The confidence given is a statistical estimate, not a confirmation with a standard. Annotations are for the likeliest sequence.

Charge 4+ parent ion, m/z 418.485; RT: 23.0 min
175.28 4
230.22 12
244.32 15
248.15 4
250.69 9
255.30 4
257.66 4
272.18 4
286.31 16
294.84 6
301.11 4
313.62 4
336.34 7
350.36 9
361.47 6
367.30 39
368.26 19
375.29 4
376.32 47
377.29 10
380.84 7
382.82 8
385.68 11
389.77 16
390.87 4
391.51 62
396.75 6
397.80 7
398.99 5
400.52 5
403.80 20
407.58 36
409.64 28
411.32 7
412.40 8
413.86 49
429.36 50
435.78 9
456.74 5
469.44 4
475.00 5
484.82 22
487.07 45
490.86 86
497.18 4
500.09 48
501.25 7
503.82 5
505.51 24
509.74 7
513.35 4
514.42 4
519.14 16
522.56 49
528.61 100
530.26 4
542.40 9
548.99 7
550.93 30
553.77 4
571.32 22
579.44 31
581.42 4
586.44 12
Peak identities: 250.69 = y4^2; 272.18 = y2; 286.31 = b3^2; 350.36 = b4^2; 367.30 = b1; 391.51 = b6^3; 407.58 = b5^2; 429.36 = y5^2; 435.78 = y9^3; 487.07 = y6^2; 500.09 = y4; 501.25 = y4 M+1; 550.93 = y7^2; 571.32 = b3; 579.44 = y8^2; 586.44 = b6^2
Suggested sequence: (tmt)-HFGQDK(tmt)PMPR
Chance of being right: 99%
Molecular formula: C69[13C]8H121N19[15N]2O18S
Monoisotopic mass: 1669.9128 Da
Explained intensity: 38%
Organism: Homo sapiens
Precursor neutral mass: 1669.911 Da
Order not fixed by the main ion series: P7-M8, P9-R10

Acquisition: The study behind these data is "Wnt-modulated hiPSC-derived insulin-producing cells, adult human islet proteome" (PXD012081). The material is from Homo sapiens. The sample: run type: fraction series; material: hiPSC-derived pancreatic endocrine cells and adult pancreatic islets (mixed in TMT pool); extract: basic pH reversed-phase peptide fraction. The proteins underwent trypsin digestion. Acquisition: CID on Orbitrap Fusion. Expect fragment mass errors of up to 0.5 m/z.